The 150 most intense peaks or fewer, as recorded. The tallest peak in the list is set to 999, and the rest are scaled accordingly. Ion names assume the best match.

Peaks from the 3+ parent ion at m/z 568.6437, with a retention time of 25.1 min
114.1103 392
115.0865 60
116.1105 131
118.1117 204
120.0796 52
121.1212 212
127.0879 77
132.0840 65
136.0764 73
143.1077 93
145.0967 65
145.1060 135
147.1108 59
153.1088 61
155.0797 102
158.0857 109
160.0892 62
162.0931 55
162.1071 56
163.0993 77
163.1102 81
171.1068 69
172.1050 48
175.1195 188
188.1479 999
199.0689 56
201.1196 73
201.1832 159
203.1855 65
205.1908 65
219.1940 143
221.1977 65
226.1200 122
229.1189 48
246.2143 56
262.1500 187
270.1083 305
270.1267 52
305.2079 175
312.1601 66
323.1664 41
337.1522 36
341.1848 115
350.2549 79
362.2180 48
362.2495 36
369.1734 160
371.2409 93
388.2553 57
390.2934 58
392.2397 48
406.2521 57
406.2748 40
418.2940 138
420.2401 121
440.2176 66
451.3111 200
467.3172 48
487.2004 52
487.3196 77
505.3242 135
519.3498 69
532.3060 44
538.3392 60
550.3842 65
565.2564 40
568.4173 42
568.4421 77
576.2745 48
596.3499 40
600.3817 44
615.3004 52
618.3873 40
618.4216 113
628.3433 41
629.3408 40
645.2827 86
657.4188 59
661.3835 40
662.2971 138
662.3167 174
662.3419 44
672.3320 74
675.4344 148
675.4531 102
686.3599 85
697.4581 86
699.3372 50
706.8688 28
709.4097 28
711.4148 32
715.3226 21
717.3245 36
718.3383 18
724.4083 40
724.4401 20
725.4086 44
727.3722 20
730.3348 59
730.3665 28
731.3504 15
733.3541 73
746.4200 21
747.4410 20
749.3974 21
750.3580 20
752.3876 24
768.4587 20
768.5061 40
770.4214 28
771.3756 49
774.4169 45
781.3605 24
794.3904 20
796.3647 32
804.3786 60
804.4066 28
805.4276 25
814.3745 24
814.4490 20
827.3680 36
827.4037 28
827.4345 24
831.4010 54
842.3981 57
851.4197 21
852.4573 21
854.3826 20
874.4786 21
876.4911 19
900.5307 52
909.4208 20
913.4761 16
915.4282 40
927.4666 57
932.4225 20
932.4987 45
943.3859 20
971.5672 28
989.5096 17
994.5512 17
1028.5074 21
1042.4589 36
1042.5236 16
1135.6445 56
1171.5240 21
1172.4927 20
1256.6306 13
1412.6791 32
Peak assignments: 175.1195 = y1 +R, 262.1500 = y2 +S, 565.2564 = y5 +TSD, 662.3167 = y6 +P, 733.3541 = y7 +A, 804.3786 = y8 +A, 418.2940 = b1 +(+304.21)-I, 505.3242 = b2 +S, 618.4216 = b3 +L, 675.4344 = b4 +G, 900.5307 = b6 +PQ, 971.5672 = b7 +A, 645.2827 = y6-NH3, 715.3226 = y7-H2O, 915.4282 = y9-NH3, 487.3196 = b2-H2O, 657.4188 = b4-H2O, 390.2934 = a1, 852.4573 = precursor++, 114.1103 = reporter ion, 116.1105 = reporter ion, 118.1117 = reporter ion, 121.1212 = reporter ion
Call: (+304.21)-ISLGPQAAPTSDSR (very strong, 99%)
Chemical formula: C65[13C]7H122N21[15N]O25 | Precursor error: -3.7 ppm | Matched intensity: 25% | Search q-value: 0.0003 | From protein: Papilin, proteoglycan like sulfated glycoprotein (PAPLN, A0ABI7ZKJ8) | Position in protein: 656-669 | Taxon: Felis catus | Neutral mass: 1702.909 Da

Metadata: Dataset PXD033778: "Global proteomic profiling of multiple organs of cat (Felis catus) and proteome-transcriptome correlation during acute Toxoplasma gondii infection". The sample was taken from Felis catus. Experimental condition: time: 7 days post-infection. The sample was digested using trypsin. The data come from TripleTOF 5600.